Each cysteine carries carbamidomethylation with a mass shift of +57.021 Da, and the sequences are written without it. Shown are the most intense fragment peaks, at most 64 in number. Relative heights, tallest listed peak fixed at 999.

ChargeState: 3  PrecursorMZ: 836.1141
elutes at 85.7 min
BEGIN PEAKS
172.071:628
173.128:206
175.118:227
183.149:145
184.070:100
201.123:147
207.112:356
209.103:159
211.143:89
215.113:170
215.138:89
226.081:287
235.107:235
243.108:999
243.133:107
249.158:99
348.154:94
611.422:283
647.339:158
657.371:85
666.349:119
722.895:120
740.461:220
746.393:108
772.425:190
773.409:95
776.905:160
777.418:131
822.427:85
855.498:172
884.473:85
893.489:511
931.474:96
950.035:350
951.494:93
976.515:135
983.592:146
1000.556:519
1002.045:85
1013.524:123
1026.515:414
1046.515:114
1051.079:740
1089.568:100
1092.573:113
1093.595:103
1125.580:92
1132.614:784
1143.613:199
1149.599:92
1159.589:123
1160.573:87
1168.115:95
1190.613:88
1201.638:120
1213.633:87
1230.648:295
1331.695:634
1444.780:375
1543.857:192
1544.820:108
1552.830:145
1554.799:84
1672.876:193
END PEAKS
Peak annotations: 175.12: y(1); 611.42: y(5); 740.46: y(6); 855.50: y(7); 983.59: y(8); 1143.61: y(9); 1230.65: y(10); 1331.70: y(11); 666.35: y(11)^2+; 1444.78: y(12); 722.90: y(12)^2+; 1543.86: y(13); 772.43: y(13)^2+; 1672.88: y(14); 893.49: y(15)^2+; 950.04: y(16)^2+; 1000.56: y(17)^2+; 1051.08: y(18)^2+; 1132.61: y(19)^2+; 1168.12: y(20)^2+; 172.07: b(2); 243.11: b(3); 1213.63: y(10)-NH3; 884.47: y(15)-H2O^2+; 226.08: b(3)-NH3; 215.11: a(3); 183.15: int. PL-CO; 207.11: int. AY-CO; 211.14: int. PL; 215.14: int. TL; 235.11: int. AY; 243.13: int. LE
Candidate: NGAYTTLLEVITSCKDEPLLLR
Conf.: almost certain, 99%
Molecular formula: C110H184N28O36S | Calculated monoisotopic mass: 2505.3149 Da | Precursor error: +2.2 ppm | Share of listed intensity explained: 71% | Backbone bonds with an ion: 17 of 21 | Protein's organism: Nasonia vitripennis

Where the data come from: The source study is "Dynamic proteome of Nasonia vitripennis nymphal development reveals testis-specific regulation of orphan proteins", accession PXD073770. The origin of the sample is Nasonia vitripennis. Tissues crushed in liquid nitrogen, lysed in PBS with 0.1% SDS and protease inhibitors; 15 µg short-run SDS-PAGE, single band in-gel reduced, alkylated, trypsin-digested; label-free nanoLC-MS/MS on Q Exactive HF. Digestion of the proteins employed trypsin. MS used: Q Exactive HF.